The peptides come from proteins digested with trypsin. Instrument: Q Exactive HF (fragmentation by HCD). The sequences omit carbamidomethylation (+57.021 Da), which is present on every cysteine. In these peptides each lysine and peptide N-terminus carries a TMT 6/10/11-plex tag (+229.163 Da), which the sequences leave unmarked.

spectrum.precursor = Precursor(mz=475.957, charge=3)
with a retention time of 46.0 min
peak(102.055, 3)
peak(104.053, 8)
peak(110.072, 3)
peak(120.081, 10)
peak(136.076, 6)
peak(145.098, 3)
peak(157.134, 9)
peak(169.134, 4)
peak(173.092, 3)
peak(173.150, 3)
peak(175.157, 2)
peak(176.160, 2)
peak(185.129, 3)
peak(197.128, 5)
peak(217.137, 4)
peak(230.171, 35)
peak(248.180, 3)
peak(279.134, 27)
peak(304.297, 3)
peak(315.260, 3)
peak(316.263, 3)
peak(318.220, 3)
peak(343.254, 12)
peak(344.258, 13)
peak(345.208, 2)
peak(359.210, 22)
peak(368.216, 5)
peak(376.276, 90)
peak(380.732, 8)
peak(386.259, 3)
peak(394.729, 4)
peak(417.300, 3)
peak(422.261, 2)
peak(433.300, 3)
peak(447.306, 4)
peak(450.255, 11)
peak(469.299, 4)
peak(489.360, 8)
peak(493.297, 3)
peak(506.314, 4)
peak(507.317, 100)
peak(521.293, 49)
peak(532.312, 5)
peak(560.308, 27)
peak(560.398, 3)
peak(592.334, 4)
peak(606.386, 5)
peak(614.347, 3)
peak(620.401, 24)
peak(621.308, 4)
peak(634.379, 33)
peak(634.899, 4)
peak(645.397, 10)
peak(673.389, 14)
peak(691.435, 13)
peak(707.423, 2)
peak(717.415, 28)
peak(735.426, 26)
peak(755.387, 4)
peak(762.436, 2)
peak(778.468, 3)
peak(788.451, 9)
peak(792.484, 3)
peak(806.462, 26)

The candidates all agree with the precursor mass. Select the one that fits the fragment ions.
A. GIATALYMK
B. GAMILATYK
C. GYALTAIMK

Answer C: GYALTAIMK. Matched b and y ions stand at 2 for A, 2 for B and 10 for C.

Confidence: good
Competing matches: GYAITALMK - speculative
Interpreted peaks (best match): 104.053: immonium M; 136.076: immonium Y; 145.098: TA-CO internal; 157.134: AL-CO internal; 173.092: TA internal; 185.129: AL internal; 230.171: whole tag; 376.276: y1; 422.261: a2; 450.255: b2; 493.297: a3; 507.317: y2; 521.293: b3; 606.386: a4; 620.401: y3; 634.379: b4; 691.435: y4; 717.415: b5-H2O; 735.426: b5; 778.468: a6; 788.451: b6-H2O; 792.484: y5; 806.462: b6